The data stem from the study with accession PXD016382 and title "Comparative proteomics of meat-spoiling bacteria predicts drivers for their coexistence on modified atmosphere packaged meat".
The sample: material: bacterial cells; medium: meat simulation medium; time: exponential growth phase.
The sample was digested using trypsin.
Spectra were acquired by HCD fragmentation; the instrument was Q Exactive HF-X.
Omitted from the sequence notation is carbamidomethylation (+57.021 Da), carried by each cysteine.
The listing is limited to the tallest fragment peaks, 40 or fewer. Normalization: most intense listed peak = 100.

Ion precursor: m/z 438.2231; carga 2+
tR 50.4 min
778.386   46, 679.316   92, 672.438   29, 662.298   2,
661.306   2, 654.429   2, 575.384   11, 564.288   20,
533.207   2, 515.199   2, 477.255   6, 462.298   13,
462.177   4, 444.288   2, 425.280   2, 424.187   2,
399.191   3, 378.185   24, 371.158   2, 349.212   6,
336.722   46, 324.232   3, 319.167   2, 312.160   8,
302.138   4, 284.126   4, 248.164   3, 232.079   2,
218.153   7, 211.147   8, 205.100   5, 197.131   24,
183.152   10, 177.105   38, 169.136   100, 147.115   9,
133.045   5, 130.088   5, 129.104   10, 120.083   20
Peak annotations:
147.115 y1 +K
218.153 y2 +A
378.185 y3 +C
477.255 y4 +V
564.288 y5 +S
679.316 y6 +D
778.386 y7 +V
197.131 b2 +PV
312.160 b3 +D
399.191 b4 +S
129.104 y1-H2O
130.088 y1-NH3
661.306 y6-H2O
169.136 a2
232.079 CA internal
284.126 VDS-H2O internal
302.138 VDS internal
133.045 immonium C(cam)
Candidate: PVDSVCAK
Chance of being right: 99%
Elemental formula: C36H62N10O13S
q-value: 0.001
Measured neutral mass: 874.432 Da
Specificity: one end was not made by the enzyme
Order not fixed by the main ion series: none